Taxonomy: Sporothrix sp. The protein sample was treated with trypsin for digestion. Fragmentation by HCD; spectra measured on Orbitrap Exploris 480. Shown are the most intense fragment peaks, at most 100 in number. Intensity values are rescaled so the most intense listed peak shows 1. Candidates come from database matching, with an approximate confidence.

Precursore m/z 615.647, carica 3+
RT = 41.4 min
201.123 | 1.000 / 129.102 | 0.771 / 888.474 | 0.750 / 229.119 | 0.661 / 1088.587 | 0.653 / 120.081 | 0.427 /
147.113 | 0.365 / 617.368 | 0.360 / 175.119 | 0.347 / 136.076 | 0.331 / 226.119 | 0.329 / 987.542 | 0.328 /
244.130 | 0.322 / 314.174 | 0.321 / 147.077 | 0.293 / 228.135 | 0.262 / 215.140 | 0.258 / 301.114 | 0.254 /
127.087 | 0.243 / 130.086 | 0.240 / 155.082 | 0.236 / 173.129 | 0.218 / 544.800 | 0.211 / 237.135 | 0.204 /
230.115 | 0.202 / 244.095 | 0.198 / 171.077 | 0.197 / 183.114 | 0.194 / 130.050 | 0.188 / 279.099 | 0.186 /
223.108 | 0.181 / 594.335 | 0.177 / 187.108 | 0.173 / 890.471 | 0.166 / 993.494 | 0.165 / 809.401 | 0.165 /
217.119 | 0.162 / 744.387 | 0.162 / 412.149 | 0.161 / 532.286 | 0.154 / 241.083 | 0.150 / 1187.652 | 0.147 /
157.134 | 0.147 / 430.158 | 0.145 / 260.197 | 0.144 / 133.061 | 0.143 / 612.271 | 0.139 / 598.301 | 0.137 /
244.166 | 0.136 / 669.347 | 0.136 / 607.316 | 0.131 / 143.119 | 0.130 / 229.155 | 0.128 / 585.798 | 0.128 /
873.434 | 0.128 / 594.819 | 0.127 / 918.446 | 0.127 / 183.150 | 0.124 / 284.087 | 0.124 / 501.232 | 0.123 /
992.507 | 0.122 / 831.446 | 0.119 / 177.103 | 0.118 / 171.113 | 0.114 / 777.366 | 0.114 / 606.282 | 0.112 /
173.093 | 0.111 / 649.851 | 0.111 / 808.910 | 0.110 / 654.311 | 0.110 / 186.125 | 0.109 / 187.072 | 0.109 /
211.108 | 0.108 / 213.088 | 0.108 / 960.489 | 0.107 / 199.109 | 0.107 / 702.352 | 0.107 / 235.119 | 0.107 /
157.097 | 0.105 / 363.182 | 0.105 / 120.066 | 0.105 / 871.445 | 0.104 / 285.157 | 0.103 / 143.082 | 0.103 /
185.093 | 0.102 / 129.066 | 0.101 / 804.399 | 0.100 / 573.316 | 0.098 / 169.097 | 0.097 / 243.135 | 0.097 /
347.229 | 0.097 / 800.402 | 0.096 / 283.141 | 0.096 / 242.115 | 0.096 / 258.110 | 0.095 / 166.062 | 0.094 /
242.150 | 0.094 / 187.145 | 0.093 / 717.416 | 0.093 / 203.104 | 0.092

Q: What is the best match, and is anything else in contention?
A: VEEGDQVTVGQCRPLSK
Certainty: 98%

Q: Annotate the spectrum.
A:
m/z 201.123: a2
m/z 129.102: y1-H2O
m/z 888.474: y8
m/z 229.119: b2
m/z 1088.587: y10
m/z 147.113: y1
m/z 987.542: y9
m/z 301.114: internal-GDQ
m/z 130.086: y1-NH3
m/z 544.800: y10²⁺
m/z 594.335: y11²⁺
m/z 217.119: y2-NH3
m/z 744.387: y14²⁺
m/z 1187.652: y11
m/z 430.158: internal-EGDQ
m/z 873.434: y16²⁺
m/z 831.446: y7
m/z 649.851: y12-NH3²⁺
m/z 808.910: y15²⁺
m/z 211.108: b2-H2O
m/z 871.445: y8-NH3
m/z 285.157: internal-VGQ
m/z 347.229: y3
m/z 800.402: y15-NH3²⁺